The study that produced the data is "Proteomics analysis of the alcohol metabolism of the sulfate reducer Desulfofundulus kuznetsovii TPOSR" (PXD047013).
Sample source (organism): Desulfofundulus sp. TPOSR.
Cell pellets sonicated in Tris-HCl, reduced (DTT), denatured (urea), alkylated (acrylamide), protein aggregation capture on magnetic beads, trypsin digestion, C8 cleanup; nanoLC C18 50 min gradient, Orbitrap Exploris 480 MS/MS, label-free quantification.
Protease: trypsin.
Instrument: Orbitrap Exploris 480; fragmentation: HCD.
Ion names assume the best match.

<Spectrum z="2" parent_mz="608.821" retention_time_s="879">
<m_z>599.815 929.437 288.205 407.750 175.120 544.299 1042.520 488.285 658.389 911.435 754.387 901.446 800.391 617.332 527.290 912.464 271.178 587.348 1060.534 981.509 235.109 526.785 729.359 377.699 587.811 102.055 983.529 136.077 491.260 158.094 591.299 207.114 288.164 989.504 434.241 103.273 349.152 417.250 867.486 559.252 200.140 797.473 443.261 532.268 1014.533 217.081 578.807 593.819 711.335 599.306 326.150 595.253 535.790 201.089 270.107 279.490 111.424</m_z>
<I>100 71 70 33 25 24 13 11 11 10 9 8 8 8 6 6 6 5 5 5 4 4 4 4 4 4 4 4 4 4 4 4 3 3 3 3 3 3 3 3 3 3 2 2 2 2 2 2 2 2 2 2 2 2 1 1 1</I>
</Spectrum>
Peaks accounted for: 599.815 is precursor-H2O++; 929.437 is b9+; 288.205 is y2+; 407.750 is y7++; 175.120 is y1+; 544.299 is y10++; 1042.520 is b10+; 488.285 is y4+; 658.389 is y6+; 911.435 is b9-H2O+; 901.446 is a9+; 800.391 is b8+; 271.178 is y2-NH3+; 587.348 is y5+; 729.359 is b7+; 102.055 is a1+; 983.529 is y9-NH3+; 158.094 is y1-NH3+; 417.250 is y3+; 559.252 is b5+; 797.473 is y7-NH3+; 1014.533 is a10+; 217.081 is b2+; 711.335 is b7-H2O+; 535.790 is y10-NH3++; 201.089 is int. AE; 270.107 is b3-H2O+
Proposed peptide: ESADRAVAELR, high
Modifications: none; Formula: C49H85N17O19; Theoretical neutral mass: 1215.6208 Da; Share of listed intensity explained: 79%; Bonds covered: 9 of 10; Observed mass: 1215.627 Da